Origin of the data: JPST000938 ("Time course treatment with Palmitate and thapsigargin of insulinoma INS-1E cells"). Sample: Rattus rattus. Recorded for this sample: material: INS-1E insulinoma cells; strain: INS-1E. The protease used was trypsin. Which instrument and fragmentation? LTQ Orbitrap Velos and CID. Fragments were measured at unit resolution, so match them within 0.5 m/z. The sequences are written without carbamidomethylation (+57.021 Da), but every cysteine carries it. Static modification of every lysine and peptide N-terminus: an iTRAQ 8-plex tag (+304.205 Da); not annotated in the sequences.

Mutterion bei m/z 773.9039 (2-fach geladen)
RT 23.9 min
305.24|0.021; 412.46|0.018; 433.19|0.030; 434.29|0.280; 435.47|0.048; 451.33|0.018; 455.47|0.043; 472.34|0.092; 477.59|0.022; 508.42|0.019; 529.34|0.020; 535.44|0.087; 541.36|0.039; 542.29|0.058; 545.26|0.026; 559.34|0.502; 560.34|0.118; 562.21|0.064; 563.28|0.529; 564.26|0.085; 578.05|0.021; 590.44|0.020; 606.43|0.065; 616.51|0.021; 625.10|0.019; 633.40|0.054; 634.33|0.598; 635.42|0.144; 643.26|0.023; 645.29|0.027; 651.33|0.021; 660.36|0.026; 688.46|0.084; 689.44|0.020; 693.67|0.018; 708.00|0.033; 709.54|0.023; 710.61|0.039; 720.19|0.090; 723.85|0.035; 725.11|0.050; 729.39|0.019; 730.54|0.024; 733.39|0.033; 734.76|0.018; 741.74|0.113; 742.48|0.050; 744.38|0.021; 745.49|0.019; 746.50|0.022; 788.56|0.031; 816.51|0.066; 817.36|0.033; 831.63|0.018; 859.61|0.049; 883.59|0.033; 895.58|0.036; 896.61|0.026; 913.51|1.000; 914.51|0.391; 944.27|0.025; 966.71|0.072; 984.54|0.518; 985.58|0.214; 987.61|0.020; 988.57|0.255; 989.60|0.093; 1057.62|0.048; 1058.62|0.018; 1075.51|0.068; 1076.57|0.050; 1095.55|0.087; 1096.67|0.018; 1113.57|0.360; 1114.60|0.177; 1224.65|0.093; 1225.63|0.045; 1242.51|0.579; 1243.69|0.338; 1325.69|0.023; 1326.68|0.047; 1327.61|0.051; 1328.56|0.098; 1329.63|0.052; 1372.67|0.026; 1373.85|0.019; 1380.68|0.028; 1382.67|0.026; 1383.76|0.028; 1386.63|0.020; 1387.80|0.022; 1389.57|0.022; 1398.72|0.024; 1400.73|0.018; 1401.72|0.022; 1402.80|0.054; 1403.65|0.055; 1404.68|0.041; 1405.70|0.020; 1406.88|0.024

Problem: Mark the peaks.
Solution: 434.29 b1 | 435.47 b1 iso1 | 472.34 y4 | 535.44 a2 | 541.36 y5-H2O | 542.29 y5-NH3 | 545.26 b2-H2O | 559.34 y5 | 560.34 y5 iso1 | 563.28 b2 | 564.26 b2 iso1 | 606.43 a3 | 634.33 b3 | 635.42 b3 iso1 | 688.46 y6 | 689.44 y6 iso1 | 742.48 y7-NH3 | 788.56 b5 | 816.51 y8 | 817.36 y8 iso1 | 859.61 b6 | 895.58 y9-H2O | 896.61 y9-H2O iso1 | 913.51 y9 | 914.51 y9 iso1 | 984.54 y10 | 985.58 y10 iso1 | 988.57 b7 | 989.60 b7 iso1 | 1057.62 b8-H2O | 1058.62 b8-H2O iso1 | 1075.51 b8 | 1076.57 b8 iso1 | 1095.55 y11-H2O | 1096.67 y11-H2O iso1 | 1113.57 y11 | 1114.60 y11 iso1 | 1372.67 b11 | 1373.85 b11 iso1

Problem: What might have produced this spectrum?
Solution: EEAPGAESPSLR - 99%